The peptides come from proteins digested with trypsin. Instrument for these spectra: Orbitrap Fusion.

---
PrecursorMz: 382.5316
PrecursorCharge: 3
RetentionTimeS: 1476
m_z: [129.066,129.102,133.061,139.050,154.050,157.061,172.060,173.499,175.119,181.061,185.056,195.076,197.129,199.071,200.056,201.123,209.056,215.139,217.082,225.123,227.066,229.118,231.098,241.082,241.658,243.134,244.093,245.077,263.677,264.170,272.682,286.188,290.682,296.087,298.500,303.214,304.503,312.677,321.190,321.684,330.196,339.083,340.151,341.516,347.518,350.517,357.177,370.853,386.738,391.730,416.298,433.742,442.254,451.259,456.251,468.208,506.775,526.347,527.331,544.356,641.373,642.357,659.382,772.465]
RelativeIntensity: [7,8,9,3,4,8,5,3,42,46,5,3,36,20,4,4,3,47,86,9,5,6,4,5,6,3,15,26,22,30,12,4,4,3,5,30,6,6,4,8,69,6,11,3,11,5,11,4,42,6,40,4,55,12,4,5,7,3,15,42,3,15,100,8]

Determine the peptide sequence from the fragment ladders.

The precursor has m/z 382.5316 and charge 3+, which gives a neutral mass of 1144.573 Da.

y ladder as read from the C-terminus, with water plus a proton (19.018) as the base:
y1 175.119: +156.101 = R
y2 303.214: +128.095 = K
y3 416.298: +113.084 = L/I
y4 544.356: +128.058 = Q
y5 659.382: +115.026 = D
y6 772.465: +113.083 = L/I
From the final y ion to the whole peptide (MH+): 373.12 = a gap, left open

That gives {373.12}LDQLKR; these steps do not settle the rest. I and L are not distinguished.

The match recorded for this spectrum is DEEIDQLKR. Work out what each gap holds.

373.12: DEE, 373.112 by calculation
Peptide mass: 1144.572 Da (calculated).

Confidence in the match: firm
Interpreted peaks: 659.382 [y5], 217.082 [a2], 330.196 [y5(2+)], 442.254 [y7-18(2+)], 215.139 [EI-28 internal], 386.738 [y6(2+)], 175.119 [y1], 544.356 [y4], 416.298 [y3], 264.170 [y4-17(2+)], 303.214 [y2], 245.077 [b2], 527.331 [y4-17], 244.093 [DQ internal], 642.357 [y5-17], 272.682 [y4(2+)], 451.259 [y7(2+)], 357.177 [IDQ internal], 225.123 [EI-18 internal], 772.465 [y6], 321.684 [y5-17(2+)], 506.775 [y8-18(2+)], 229.118 [ID internal], 227.066 [b2-18], 201.123 [ID-28 internal], 286.188 [y2-17], 321.190 [y5-18(2+)], 243.134 [EI internal], 641.373 [y5-18], 526.347 [y4-18]